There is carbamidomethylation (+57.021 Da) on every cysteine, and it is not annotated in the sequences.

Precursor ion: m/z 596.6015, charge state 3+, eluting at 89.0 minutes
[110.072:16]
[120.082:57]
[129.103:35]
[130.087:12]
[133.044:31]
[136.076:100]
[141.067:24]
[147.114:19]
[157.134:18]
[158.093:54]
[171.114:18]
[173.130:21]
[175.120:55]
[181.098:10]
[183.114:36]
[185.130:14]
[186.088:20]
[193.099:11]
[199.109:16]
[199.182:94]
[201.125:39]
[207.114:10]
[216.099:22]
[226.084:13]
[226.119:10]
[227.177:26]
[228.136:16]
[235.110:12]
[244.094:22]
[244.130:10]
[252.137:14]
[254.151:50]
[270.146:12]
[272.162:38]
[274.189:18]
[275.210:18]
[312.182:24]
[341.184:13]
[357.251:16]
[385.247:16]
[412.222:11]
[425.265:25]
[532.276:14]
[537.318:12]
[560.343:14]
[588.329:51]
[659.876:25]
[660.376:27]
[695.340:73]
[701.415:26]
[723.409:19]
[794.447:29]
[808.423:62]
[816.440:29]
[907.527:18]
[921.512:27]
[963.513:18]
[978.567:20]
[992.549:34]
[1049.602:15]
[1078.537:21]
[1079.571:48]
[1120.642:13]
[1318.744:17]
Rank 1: NACGSGYDFDIYIHR
Reliability: 99%
Mods: only the fixed ones; Calculated monoisotopic mass: 1786.7733 Da; Mass error: +5.2 ppm; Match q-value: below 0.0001; Protein's organism: Candida albicans
Peak assignments: 110.072 (Imm-H); 120.082 (Imm-F); 133.044 (Imm-C(cam)); 136.076 (Imm-Y); 158.093 (a2); 175.120 (y1); 186.088 (b2); 312.182 (y2); 425.265 (y3); 588.329 (y4); 701.415 (y5); 816.440 (y6); 963.513 (y7); 1078.537 (y8)

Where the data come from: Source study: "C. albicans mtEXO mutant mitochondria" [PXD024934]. The material is from Candida albicans. Digest: trypsin. Mass spectrometer LTQ Orbitrap Elite, fragmentation HCD.